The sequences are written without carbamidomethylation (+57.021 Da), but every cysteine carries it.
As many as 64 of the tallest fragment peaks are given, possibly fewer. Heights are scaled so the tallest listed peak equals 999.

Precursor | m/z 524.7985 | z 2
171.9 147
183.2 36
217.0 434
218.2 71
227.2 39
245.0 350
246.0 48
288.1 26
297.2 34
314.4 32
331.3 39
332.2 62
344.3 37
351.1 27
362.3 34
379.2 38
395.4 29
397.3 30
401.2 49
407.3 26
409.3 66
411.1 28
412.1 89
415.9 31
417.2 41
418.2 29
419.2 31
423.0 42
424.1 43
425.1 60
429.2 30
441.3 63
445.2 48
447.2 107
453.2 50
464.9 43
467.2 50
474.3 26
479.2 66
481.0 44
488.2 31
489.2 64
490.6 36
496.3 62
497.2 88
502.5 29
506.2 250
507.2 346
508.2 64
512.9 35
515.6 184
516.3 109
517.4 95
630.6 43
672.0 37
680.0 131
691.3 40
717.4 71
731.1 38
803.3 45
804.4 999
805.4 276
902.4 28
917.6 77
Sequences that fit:
- MISSLWIAK: 99%
Formula: C49H81N11O12S
Calculated monoisotopic mass: 1047.5787 Da
Share of listed intensity explained: 48%
Bond coverage: 7 of 8
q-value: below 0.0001
Source protein: Flagellar basal-body rod protein FlgG (flgG, P0ABX7)
Location: 1-9
Protein's organism: Escherichia coli
Measured neutral mass: 1047.582 Da
Matched peaks: y2 +AK (218.2), y3 +I (331.3), y4 +W (517.4), y6 +SL (717.4), y7 +S (804.4), y8 +I (917.6), b2 +MI (245.0), b3 +S (332.2), b4 +S (419.2), b2-18 (227.2), b4-18 (401.2), a2 (217.0), precursor-18^2 (515.6), y7+i (805.4)

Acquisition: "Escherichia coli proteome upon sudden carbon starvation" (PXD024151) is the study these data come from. Taxonomy: Escherichia coli. The digestion used trypsin. The fragmentation method was CID, and the measurements were made on LTQ Orbitrap Elite. The fragment scans are low resolution (about ±0.5 m/z).